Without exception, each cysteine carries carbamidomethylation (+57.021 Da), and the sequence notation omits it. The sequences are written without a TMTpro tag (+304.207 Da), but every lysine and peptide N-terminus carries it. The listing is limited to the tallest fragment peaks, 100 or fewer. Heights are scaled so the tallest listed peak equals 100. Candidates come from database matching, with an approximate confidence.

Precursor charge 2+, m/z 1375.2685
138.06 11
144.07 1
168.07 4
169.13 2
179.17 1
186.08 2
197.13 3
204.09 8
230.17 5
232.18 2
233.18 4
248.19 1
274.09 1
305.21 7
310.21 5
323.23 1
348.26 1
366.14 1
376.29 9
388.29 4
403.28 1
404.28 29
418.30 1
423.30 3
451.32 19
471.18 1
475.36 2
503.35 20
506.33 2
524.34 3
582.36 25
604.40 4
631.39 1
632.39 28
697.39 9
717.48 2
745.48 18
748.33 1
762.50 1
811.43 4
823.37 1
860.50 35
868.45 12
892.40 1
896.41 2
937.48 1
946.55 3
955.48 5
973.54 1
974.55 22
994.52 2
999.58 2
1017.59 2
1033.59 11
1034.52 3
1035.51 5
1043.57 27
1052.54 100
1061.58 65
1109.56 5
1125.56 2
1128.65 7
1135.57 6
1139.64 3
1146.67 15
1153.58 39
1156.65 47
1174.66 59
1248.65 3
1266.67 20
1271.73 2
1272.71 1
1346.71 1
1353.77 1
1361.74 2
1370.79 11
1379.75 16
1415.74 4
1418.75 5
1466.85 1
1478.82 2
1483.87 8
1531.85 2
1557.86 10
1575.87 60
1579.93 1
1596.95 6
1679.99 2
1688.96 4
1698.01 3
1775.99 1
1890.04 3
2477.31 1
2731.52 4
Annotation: y1 +K 451.32 | y2 +M 582.36 | y3 +D 697.39 | y4 +N 811.43 | y5 +G 868.45 | y6 +S 955.48 | y7 +P 1052.54 | y8 +T 1153.58 | y9 +L 1266.67 | y10 +L 1379.75 | y11 +V 1478.82 | y12 +P 1575.87 | y13 +I 1688.96 | y14 +S 1775.99 | y15 +N 1890.04 | b1 +V 404.28 | b2 +V 503.35 | b3 +E 632.39 | b4 +L 745.48 | b5 +D 860.50 | b6 +N 974.55 | b7 +S 1061.58 | b8 +I 1174.66 | b9 +P 1271.73 | b10 +V 1370.79 | b11 +L 1483.87 | b12 +L 1596.95 | b13 +T 1698.01 | y6-18 937.48 | y7-18 1034.52 | y7-17 1035.51 | y8-18 1135.57 | y9-18 1248.65 | y10-18 1361.74 | y12-18 1557.86 | y16-17(2+) 994.52 | b7-18 1043.57 | b8-18 1156.65 | b10-17 1353.77 | b11-17 1466.85 | b12-17 1579.93 | b13-18 1679.99 | a1 376.29 | a2 475.36 | a3 604.40 | a4 717.48 | a6 946.55 | a7 1033.59 | a8 1146.67 | int(PV-28) 169.13 | int(PV) 197.13 | int(IPV) 310.21 | int(IPVL) 423.30 | int(PSGND) 471.18 | int(PVLLT) 524.34 | intact tag 305.21
Peptide call: VVELDNSIPVLLTPSGNDMK
Reliability: secure
Molecular formula: C109[13C]14H207N25[15N]4O38S
Calculated mass: 2748.5229 Da
Precursor mass error: -0.2 ppm
Bonds covered: 19 of 19
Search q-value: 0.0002
Order not fixed by the main ion series: none

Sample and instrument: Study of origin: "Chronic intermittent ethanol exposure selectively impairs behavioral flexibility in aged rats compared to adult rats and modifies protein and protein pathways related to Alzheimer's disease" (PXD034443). Sample source (organism): Rattus norvegicus. For digestion, trypsin was used. The instrument used was Q Exactive HF.